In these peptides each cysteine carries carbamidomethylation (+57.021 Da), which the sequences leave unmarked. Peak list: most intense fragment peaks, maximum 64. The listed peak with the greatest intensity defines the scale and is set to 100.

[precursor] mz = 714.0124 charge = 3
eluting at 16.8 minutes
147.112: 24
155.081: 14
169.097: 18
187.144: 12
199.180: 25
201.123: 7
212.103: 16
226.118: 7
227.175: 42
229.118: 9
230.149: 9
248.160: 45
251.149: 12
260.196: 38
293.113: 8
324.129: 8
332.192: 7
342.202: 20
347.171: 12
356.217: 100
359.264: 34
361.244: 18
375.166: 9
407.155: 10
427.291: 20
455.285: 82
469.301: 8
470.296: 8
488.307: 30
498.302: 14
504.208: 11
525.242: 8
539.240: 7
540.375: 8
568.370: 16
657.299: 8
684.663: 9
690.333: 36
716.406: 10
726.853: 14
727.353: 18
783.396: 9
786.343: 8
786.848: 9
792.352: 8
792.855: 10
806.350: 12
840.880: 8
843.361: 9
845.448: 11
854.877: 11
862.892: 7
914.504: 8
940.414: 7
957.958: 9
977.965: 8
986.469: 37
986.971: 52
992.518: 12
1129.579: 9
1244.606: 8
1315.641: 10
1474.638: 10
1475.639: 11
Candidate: APGGYEIHADHFEAFHITK
Posterior probability: 0.99
Molecular formula: C99H138N26O28
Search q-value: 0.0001
Protein: Asparagine--tRNA ligase (asnS, B5Y849)
Location: 80-98
Protein's organism: Coprothermobacter proteolyticus
Precursor neutral mass: 2139.015 Da
Order not shown by the fragments: G4-E6, A14-F15
Labelled peaks: 986.971 -> y17^2 M+1 | 248.160 -> y2 | 986.469 -> y17^2 | 690.333 -> y18^3 | 147.112 -> y1 | 727.353 -> y12^2 M+1 | 361.244 -> y3 | 169.097 -> b2 | 212.103 -> internal-PGG | 726.853 -> y12^2 | 498.302 -> y4 | 992.518 -> y8 | 845.448 -> y7 | 504.208 -> internal-PGGYE | 716.406 -> y6 | 407.155 -> internal-GGYE | 1315.641 -> y11 | 1129.579 -> y9 | 230.149 -> y2-H2O | 957.958 -> y16^2 | 783.396 -> y13^2 | 375.166 -> internal-PGGY | 324.129 -> internal-HAD | 977.965 -> y17-NH3^2 | 1244.606 -> y10 | 226.118 -> b3

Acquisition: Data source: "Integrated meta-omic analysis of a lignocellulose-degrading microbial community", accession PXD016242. The sample: organism: SEM1b microbial consortium (Ruminiclostridium thermocellum, Coprothermobacter proteolyticus, Methanothermobacter thermautotrophicus and others); material: cells from culture; medium: spruce cellulose medium; time: 18 h. The proteins underwent trypsin digestion. The peptide ions were fragmented by HCD; the mass spectrometer was Q Exactive.